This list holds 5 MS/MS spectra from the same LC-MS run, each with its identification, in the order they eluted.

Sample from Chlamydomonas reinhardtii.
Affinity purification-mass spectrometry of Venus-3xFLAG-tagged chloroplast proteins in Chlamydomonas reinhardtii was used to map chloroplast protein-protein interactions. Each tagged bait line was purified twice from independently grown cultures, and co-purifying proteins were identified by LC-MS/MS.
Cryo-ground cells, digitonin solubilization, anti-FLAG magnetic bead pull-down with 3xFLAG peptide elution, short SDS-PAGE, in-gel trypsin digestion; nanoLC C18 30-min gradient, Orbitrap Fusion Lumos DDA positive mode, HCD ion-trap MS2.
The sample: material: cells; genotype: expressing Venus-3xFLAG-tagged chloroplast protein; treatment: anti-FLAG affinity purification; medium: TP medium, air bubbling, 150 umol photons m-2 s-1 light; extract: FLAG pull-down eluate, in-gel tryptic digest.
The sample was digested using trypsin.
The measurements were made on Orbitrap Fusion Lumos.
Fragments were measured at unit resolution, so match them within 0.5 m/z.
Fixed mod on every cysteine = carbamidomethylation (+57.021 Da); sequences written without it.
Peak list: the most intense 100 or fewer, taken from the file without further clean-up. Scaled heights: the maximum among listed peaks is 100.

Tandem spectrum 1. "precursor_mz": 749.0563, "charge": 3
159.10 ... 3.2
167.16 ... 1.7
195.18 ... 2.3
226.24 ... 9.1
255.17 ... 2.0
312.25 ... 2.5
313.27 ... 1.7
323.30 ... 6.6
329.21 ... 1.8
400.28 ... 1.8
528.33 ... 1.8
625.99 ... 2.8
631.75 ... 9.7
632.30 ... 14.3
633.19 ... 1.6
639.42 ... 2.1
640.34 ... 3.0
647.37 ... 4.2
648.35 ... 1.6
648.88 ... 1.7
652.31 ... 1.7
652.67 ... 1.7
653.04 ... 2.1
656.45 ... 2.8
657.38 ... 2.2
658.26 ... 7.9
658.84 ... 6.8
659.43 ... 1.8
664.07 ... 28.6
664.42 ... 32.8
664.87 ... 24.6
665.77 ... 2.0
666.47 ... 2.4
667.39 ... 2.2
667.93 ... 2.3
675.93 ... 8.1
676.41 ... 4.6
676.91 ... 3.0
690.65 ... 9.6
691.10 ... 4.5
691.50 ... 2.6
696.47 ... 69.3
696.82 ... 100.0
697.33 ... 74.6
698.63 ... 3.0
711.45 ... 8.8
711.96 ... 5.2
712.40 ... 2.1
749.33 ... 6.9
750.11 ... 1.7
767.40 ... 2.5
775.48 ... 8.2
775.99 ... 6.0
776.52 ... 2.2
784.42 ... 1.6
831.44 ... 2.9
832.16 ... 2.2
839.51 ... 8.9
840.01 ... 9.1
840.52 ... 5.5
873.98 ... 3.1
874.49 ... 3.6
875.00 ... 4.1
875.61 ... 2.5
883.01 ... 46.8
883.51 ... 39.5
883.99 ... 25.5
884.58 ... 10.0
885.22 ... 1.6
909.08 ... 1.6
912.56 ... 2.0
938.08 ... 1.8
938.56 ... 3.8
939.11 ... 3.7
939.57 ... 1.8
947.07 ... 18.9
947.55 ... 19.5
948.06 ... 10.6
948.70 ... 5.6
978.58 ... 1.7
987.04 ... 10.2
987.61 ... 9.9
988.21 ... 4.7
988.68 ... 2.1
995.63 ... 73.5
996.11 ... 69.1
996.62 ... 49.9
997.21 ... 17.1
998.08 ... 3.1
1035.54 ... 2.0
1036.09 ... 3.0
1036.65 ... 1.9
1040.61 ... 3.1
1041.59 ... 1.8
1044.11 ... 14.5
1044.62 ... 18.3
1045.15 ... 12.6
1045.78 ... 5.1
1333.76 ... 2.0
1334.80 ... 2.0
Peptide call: SAPPKSQQAGPRQQQQQAGPR
Confidence: 99%
Calculated mass: 2244.1472 Da
Matched intensity: 34%
Neutral mass: 2244.147 Da
Fragment assignments: 159.10 = b2; 312.25 = y3-NH3; 631.75 = y17+++; 647.37 = y11++; 656.45 = y6; 664.42 = y18+++; 675.93 = y12++; 696.82 = y19+++; 711.45 = y13++; 775.48 = y14++; 839.51 = y15++; 883.01 = y16++; 947.07 = y17++; 987.61 = b19++; 995.63 = y18++; 1036.09 = b20++; 1040.61 = y9; 1041.59 = y9 isotope; 1044.11 = y19++

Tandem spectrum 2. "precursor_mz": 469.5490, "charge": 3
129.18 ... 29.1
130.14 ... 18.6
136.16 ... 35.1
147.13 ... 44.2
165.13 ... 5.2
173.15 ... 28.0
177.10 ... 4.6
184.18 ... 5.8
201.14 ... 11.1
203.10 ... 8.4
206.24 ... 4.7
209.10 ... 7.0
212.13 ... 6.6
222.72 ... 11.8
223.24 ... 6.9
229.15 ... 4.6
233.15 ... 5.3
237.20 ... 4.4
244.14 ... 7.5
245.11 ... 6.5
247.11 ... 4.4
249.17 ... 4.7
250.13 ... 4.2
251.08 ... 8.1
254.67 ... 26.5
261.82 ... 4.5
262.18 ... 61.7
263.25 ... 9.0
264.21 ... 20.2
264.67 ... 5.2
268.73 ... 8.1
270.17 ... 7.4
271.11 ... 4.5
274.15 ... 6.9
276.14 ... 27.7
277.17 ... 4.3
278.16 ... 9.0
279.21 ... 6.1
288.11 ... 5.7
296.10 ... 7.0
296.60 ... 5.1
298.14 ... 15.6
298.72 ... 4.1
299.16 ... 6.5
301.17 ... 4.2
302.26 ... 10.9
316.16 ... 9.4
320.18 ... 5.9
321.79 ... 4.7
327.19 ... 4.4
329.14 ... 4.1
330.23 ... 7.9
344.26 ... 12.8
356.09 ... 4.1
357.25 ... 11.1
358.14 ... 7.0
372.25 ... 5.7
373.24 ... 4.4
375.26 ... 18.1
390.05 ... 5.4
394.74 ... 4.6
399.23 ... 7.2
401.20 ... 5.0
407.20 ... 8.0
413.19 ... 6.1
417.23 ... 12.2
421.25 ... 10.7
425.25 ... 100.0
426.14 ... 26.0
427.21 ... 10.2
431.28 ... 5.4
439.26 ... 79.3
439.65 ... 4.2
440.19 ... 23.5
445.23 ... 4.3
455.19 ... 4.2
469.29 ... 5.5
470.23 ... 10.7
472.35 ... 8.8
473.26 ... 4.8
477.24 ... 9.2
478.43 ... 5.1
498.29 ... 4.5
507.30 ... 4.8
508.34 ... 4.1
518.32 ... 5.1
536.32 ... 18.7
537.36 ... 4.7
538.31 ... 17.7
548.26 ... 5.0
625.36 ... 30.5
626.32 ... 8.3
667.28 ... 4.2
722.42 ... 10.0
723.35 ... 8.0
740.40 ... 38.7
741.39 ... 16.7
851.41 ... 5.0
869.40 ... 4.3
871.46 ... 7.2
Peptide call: M(ox)KYPMDSIYDK
Confidence: 99%
Calculated mass: 1405.6258 Da
Matched intensity: 51%
Neutral mass: 1405.625 Da
Fragment assignments: 129.18 = y1-H2O; 136.16 = imm(Y); 147.13 = y1; 244.14 = y2-H2O; 262.18 = y2; 268.73 = b4++; 276.14 = b2; 407.20 = y3-H2O; 421.25 = b3-H2O; 425.25 = y3; 426.14 = y3 isotope; 439.26 = b3; 518.32 = b4-H2O; 536.32 = b4; 537.36 = b4 isotope; 538.31 = y4; 625.36 = y5; 626.32 = y5 isotope; 667.28 = b5; 722.42 = y6-H2O; 740.40 = y6; 741.39 = y6 isotope; 869.40 = b7; 871.46 = y7

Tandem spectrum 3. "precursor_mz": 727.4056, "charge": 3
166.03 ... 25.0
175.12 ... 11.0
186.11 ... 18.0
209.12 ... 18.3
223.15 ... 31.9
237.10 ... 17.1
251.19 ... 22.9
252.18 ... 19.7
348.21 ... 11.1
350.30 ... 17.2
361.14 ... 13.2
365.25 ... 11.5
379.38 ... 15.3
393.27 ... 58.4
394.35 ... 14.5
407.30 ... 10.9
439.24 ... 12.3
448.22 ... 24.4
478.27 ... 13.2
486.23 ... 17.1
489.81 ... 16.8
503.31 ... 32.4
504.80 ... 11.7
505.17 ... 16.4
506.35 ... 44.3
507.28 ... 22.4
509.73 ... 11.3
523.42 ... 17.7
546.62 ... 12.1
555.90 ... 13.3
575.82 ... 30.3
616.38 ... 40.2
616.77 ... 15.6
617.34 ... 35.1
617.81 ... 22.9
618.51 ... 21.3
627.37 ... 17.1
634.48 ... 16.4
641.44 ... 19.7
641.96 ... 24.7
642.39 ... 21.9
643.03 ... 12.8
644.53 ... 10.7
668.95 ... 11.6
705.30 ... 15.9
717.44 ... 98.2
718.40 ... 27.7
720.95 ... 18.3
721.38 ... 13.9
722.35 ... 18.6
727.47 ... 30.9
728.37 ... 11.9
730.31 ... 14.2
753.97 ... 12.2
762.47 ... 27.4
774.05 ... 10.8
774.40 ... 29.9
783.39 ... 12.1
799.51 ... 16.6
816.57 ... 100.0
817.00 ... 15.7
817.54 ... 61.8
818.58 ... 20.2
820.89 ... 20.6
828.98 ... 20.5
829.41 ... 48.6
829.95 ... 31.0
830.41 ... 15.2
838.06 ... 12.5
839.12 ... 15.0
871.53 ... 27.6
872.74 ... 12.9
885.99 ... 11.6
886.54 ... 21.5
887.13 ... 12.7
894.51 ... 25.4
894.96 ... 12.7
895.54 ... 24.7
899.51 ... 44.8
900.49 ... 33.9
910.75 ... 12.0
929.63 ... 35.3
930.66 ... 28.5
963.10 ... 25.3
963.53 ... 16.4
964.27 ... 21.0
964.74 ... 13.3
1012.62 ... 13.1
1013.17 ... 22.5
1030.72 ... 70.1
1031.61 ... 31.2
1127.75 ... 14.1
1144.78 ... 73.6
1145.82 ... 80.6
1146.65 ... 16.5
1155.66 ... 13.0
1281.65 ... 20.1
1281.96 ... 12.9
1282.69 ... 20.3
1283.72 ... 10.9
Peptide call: GVVHIQAGHHNTIVTITNIR
Confidence: 99%
Calculated mass: 2179.1974 Da
Matched intensity: 39%
Neutral mass: 2179.195 Da
Fragment assignments: 175.12 = y1; 365.25 = a4; 393.27 = b4; 394.35 = b4 isotope; 503.31 = y4; 506.35 = b5; 575.82 = b11++; 616.38 = y5; 634.48 = b6; 641.44 = y11++; 717.44 = y6; 718.40 = y6 isotope; 762.47 = b8; 774.05 = y14++ or b15-H2O++; 799.51 = y7-NH3; 816.57 = y7; 838.06 = y15++; 871.53 = a9; 894.51 = y16++; 899.51 = b9; 929.63 = y8; 963.10 = y17++; 1012.62 = y18++ or y9-H2O; 1030.72 = y9; 1031.61 = y9 isotope; 1144.78 = y10

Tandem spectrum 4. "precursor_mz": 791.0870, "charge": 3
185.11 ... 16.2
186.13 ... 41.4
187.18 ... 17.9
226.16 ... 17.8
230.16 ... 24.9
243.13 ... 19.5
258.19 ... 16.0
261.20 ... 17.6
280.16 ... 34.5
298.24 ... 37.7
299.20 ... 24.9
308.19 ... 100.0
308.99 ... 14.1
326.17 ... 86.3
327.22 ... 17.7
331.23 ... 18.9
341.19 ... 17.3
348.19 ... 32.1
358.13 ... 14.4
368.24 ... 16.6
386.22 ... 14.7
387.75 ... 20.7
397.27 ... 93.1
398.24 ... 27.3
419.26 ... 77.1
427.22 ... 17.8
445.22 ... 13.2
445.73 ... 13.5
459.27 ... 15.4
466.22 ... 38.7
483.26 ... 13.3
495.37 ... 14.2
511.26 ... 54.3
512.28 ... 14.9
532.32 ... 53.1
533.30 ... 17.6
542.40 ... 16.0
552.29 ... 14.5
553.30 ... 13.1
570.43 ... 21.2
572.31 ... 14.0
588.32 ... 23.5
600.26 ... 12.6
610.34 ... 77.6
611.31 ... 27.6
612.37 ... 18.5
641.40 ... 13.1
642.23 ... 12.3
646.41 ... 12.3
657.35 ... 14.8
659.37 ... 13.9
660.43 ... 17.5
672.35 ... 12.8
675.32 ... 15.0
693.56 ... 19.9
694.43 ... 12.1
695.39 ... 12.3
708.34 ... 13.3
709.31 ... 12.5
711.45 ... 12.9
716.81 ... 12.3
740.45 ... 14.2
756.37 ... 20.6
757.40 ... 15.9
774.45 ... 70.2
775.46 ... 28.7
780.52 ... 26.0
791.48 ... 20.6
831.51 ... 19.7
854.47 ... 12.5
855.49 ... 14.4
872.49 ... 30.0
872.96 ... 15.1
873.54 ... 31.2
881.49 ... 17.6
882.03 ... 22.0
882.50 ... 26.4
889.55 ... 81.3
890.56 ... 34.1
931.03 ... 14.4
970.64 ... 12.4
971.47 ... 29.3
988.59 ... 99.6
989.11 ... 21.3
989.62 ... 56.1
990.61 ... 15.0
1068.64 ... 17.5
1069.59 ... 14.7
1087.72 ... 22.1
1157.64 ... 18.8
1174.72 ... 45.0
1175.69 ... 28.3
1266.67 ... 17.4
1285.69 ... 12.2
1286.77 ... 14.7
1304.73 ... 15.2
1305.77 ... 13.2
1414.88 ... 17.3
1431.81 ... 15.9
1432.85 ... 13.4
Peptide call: (pyro)-QTIANVTTKQESVVDNKLASNK
Confidence: 99%
Calculated mass: 2370.2391 Da
Matched intensity: 56%
Neutral mass: 2370.239 Da
Fragment assignments: 185.11 = a2; 243.13 = y2-H2O; 261.20 = y2; 298.24 = a3; 308.19 = b3-H2O; 326.17 = b3; 348.19 = y3; 387.75 = y7++; 397.27 = b4; 398.24 = b4 isotope; 419.26 = y4; 445.22 = y8++; 483.26 = a5; 511.26 = b5; 512.28 = b5 isotope; 532.32 = y5; 533.30 = y5 isotope; 588.32 = y11++ or y16+++; 610.34 = b6; 611.31 = b6 isotope; 660.43 = y6; 711.45 = b7; 774.45 = y7; 775.46 = y7 isotope; 780.52 = y14++; 872.49 = y8-NH3 or y16-H2O++; 881.49 = y16++; 889.55 = y8; 890.56 = y8 isotope; 931.03 = y17++; 988.59 = y9; 1068.64 = b10; 1087.72 = y10; 1157.64 = y11-NH3; 1174.72 = y11; 1175.69 = y11 isotope; 1266.67 = b12-H2O; 1431.81 = y13; 1432.85 = y13 isotope

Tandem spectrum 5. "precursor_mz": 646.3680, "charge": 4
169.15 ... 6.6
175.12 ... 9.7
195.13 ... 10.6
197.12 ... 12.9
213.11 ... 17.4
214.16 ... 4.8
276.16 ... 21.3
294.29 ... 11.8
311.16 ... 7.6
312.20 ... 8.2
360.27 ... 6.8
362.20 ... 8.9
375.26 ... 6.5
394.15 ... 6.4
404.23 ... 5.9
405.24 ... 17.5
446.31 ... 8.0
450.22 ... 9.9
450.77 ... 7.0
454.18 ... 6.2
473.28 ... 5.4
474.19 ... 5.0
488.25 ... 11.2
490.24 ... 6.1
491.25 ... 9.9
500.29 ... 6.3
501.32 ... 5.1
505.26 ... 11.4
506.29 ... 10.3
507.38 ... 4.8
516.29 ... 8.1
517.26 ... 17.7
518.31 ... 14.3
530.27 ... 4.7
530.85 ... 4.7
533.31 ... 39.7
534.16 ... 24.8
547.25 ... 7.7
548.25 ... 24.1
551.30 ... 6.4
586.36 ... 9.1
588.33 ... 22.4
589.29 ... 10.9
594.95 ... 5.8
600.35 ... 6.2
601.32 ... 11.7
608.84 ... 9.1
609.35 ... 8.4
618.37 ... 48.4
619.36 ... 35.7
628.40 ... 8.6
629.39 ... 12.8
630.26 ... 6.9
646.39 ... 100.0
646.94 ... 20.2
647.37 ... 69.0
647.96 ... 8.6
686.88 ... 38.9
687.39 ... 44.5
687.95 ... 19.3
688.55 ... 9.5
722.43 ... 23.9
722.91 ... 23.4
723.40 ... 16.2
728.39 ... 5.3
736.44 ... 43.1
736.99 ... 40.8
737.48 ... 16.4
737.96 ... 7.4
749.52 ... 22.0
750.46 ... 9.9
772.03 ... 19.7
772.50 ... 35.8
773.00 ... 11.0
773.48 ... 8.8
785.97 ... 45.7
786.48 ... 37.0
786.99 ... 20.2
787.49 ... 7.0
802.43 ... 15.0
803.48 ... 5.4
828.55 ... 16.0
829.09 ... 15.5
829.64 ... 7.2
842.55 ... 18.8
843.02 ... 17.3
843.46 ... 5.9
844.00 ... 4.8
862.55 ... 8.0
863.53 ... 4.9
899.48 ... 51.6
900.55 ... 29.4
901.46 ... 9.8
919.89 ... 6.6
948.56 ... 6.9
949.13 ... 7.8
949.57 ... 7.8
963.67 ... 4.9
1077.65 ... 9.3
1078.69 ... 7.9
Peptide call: GARPQRLPPGSVVGVVLPDVAAAAER
Confidence: 99%
Calculated mass: 2581.4453 Da
Matched intensity: 25%
Neutral mass: 2581.443 Da
Fragment assignments: 175.12 = y1; 375.26 = y3; 446.31 = y4; 500.29 = y5-NH3; 517.26 = y5; 588.33 = y6; 589.29 = y6 isotope; 608.84 = b12++; 686.88 = b14++; 687.39 = y7; 736.44 = b15++; 785.97 = b16++; 802.43 = y8; 803.48 = y8 isotope; 842.55 = b17++ or y25+++; 899.48 = y9; 900.55 = y9 isotope; 948.56 = b19++